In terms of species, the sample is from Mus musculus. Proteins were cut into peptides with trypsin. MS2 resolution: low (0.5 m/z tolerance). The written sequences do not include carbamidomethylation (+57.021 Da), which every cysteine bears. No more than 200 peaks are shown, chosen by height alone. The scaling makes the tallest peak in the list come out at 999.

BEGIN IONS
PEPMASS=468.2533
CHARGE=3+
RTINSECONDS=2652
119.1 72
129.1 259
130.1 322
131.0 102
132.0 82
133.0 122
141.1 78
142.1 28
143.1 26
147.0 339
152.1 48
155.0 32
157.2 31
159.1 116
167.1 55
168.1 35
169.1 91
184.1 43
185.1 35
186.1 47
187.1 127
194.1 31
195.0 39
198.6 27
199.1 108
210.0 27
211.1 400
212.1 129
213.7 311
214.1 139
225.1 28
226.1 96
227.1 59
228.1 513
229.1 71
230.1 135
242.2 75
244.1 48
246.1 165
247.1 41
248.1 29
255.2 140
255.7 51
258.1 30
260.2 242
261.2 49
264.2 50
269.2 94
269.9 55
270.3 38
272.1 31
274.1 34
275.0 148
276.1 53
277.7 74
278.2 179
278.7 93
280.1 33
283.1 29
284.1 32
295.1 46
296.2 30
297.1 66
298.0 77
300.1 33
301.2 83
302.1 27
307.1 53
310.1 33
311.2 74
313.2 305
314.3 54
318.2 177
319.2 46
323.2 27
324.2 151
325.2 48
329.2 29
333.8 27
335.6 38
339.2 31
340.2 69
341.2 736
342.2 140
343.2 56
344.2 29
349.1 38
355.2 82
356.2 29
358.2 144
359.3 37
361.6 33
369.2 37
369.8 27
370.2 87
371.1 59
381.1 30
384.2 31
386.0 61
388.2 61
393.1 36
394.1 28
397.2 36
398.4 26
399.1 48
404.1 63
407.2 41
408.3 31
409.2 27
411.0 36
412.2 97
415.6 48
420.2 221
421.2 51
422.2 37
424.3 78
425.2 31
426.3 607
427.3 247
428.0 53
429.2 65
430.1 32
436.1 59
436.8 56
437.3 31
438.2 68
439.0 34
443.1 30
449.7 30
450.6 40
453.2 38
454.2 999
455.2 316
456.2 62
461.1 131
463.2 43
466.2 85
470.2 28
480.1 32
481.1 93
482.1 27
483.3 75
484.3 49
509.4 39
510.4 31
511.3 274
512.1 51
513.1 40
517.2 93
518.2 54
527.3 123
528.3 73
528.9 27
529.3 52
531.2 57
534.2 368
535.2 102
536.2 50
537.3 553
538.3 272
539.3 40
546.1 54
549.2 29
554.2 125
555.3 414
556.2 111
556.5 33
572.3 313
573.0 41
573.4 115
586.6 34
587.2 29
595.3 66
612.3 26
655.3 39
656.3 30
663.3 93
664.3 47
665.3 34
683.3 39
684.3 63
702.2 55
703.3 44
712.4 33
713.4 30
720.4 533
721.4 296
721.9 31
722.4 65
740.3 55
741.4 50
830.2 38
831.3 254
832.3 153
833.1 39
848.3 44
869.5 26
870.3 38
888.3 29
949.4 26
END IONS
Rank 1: ARLITQGENCIK
Match probability: 0.99
Chemical formula: C58H103N19O19S
Calculated mass: 1401.7398 Da
Precursor mass error: -1.3 ppm
Intensity explained: 47%
Protein: Complement C3 (C3, P01027)
Neutral mass: 1401.738 Da
Order not shown by the fragments: A1-R2
Peak annotations: 129.1 (y1-H2O), 130.1 (y1-NH3), 147.0 (y1), 211.1 (b2-NH3 or y3++), 228.1 (b2), 260.2 (y2), 278.2 (b5++), 313.2 (a3), 324.2 (b3-NH3), 341.2 (b3), 420.2 (y3), 421.2 (y3 isotope), 426.3 (b8-H2O++ or a4), 454.2 (b4), 455.2 (b4 isotope), 517.2 (y4-NH3), 534.2 (y4), 535.2 (y4 isotope), 537.3 (b5-H2O), 555.3 (b5), 556.2 (b5 isotope), 572.3 (b10++), 663.3 (y5), 664.3 (y5 isotope), 720.4 (y6), 721.4 (y6 isotope), 831.3 (y7-NH3), 832.3 (y7-NH3 isotope), 869.5 (b8), 949.4 (y8)